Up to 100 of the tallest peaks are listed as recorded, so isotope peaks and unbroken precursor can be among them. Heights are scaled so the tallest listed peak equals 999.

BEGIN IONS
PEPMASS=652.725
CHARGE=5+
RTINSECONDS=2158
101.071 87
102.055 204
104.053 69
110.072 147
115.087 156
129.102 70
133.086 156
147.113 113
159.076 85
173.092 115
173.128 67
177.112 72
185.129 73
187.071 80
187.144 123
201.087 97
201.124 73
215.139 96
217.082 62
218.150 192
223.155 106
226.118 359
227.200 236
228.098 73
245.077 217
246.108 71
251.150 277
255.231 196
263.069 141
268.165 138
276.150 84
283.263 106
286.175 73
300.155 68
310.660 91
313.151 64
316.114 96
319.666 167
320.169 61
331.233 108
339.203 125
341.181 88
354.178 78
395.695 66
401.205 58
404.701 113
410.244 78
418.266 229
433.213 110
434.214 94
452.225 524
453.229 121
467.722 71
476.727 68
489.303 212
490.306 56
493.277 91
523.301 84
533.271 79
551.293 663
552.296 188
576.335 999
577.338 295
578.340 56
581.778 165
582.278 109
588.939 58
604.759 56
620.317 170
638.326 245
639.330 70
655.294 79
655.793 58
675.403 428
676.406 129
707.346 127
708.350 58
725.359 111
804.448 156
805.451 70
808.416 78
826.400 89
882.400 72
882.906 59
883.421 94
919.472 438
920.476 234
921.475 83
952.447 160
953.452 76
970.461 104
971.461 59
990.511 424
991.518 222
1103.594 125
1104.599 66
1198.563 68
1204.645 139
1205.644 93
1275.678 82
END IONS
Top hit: HLSNVSSTGSIDM(+15.99)VDSPQLATLADEVSASLAK
Confidence: firm
Chemical formula: C136H227N37O53S
Theoretical neutral mass: 3258.5926 Da
Intensity explained: 84%
Bonds covered: 22 of 31
Protein match: Microtubule-associated protein tau (MAPT, P10636)
Taxon: Homo sapiens
Observed mass: 3258.589 Da
Order taken from the database: H1-L2, S3-N4, I11-D12, M13-L19
Explained peaks: 576.335 = y6 | 551.293 = b5 | 452.225 = b4 | 919.472 = y9 | 675.403 = y7 | 990.511 = y10 | 226.118 = int(PQ) | 577.338 = y6 iso1 | 251.150 = b2 | 638.326 = b6 | 920.476 = y9 iso1 | 418.266 = y4 | 991.518 = y10 iso1 | 245.077 = int(DE) | 489.303 = y5 | 102.055 = imm. E | 218.150 = y2 | 552.296 = b5 iso1 | 620.317 = b6-H2O | 319.666 = b6^2 | 952.447 = b10-H2O | 804.448 = y8 | 110.072 = imm. H | 263.069 = int(DM(+15.99)) | 1204.645 = y12 | 268.165 = int(LAT-H2O) | 676.406 = y7 iso1 | 707.346 = b7-H2O | 1103.594 = y11 | 339.203 = int(PQL) | 187.144 = int(TL-CO) | 453.229 = b4 iso1 | 173.092 = int(AT) | 404.701 = b8-H2O^2 | 147.113 = y1 | 725.359 = b7 | 433.213 = b9-H2O^2 | 331.233 = y3 | 223.155 = a2 | 970.461 = b10 | 316.114 = int(ADE) | 215.139 = int(TL) | 883.421 = b9 | 1205.644 = y12 iso1 | 310.660 = b6-H2O^2 | 826.400 = b8 | 101.071 = imm. Q | 159.076 = int(TG) | 276.150 = b5^2 | 523.301 = a5 | 921.475 = y9 iso2 | 1275.678 = y13 | 187.071 = int(AD) | 533.271 = b11-H2O^2 | 354.178 = b7-H2O^2 | 953.452 = b10-H2O iso1 | 185.129 = int(LA) | 201.124 = y2-NH3 | 286.175 = int(LAT) | 228.098 = int(STG-H2O) | 246.108 = int(STG) | 129.102 = y1-H2O | 639.330 = b6 iso1 | 805.451 = y8 iso1 | 104.053 = imm. M | 300.155 = int(LAD) | 1198.563 = b12 | 476.727 = b10-H2O^2 | 1104.599 = y11 iso1 | 313.151 = int(SPQ) | 217.082 = int(DE-CO) | 320.169 = b6^2 iso1 | 971.461 = b10 iso1 | 708.350 = b7-H2O iso1 | 401.205 = int(TLAD) | 578.340 = y6 iso2 | 490.306 = y5 iso1

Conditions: Biological source: Homo sapiens. Sample details: material: recombinant tau 0N4R protein; genotype: wild type tau; treatment: PKA then GSK-3beta phosphorylation. The peptides result from digestion with trypsin. Note that the instrument was Q Exactive.